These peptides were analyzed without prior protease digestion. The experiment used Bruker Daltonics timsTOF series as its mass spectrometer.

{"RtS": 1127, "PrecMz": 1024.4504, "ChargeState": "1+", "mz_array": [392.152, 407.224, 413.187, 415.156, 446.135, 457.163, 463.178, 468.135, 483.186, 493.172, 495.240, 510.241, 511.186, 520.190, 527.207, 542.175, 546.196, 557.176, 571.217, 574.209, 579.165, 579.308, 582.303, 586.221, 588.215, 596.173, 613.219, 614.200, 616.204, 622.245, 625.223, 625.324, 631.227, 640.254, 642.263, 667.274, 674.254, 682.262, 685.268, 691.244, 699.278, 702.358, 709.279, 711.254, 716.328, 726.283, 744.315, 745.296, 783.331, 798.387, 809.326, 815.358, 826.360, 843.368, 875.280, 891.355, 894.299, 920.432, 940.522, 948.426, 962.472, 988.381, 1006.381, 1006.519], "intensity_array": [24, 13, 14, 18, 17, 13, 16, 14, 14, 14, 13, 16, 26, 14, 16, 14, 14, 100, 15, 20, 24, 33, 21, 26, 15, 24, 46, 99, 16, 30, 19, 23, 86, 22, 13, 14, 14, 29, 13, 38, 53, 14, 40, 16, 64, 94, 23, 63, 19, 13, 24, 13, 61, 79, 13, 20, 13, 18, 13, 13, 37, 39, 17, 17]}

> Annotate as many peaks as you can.
internal DNQG (415.156), b4 (446.135), b5-NH3 (557.176), b5 (574.209), y5 (579.308), b6-H2O (613.219), b6-NH3 (614.200), b6 (631.227), b7-H2O (726.283), b7 (744.315), b8-NH3 (826.360), b8 (843.368)

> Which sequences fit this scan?
SEDNQGIVY - near certain